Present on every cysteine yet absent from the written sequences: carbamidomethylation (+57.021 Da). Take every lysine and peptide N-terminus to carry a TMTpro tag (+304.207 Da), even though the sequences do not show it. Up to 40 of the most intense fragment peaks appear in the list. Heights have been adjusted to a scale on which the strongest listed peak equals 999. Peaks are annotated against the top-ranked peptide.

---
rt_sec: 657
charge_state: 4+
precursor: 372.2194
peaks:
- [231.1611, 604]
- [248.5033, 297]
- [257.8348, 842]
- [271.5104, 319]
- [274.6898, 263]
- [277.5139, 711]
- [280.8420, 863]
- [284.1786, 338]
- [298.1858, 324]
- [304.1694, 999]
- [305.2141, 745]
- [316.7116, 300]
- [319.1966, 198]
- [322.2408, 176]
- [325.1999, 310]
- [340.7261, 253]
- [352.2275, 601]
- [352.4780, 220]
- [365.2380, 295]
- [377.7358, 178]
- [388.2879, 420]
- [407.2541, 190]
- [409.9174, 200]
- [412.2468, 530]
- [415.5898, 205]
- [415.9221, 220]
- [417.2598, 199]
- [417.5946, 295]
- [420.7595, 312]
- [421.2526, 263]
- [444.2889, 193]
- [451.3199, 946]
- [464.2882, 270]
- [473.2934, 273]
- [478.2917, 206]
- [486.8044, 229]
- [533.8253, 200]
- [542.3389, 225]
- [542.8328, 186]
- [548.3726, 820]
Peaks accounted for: 451.3199 is y1, 548.3726 is y2, 274.6898 is y2(2+), 231.1611 is b1(2+), 257.8348 is b4(3+), 464.2882 is y6-98(2+), 377.7358 is b4-17(2+), 420.7595 is b5-98(2+), 305.2141 is cleaved tag
Suggested sequence: RPGRS(ph)PK - almost certain, 98%
Modifications: phosphorylation on S5
Elemental formula: C49[13C]14H111N16[15N]4O18P
Calculated monoisotopic mass: 1484.8474 Da
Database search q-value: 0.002
From protein: Serine/threonine-protein kinase PRP4 homolog (PRP4K, Q13523)
Residues: 345-351
Stretches of unproven order: P2-R4

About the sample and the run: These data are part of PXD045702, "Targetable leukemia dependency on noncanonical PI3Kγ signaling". Material from Homo sapiens was analysed. The proteins underwent trypsin digestion. MS2 spectra: HCD, acquired on Orbitrap Fusion Lumos.